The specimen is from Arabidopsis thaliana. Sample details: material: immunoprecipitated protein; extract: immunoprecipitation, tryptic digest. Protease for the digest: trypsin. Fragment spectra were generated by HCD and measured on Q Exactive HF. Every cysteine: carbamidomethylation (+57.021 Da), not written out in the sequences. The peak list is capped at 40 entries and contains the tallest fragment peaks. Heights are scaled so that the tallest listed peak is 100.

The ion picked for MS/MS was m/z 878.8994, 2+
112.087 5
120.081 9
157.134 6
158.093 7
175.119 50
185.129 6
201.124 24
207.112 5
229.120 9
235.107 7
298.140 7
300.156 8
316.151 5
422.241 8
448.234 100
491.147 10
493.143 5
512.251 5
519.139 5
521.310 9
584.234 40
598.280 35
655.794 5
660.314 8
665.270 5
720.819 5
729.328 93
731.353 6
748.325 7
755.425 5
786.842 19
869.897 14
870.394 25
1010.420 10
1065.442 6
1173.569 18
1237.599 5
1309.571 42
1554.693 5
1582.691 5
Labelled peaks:
175.119,y1
448.234,y4
660.314,y6
731.353,y7
1173.569,y11
655.794,y12++
729.328,y13++
786.842,y14++
185.129,b2
300.156,b3
584.234,b5
1309.571,b12
1582.691,b15
158.093,y1-NH3
720.819,y13-NH3++
157.134,a2
1554.693,a15
869.897,precursor-H2O++
870.394,precursor-NH3++
201.124,int LS
112.087,immonium R-NH3
120.081,immonium F
Top hit: IADFDLSNQAPDMAAR with a sodium ion in place of a proton (+21.982 Da) (unlocalised)
ID confidence: 0.90
Runners-up: n/a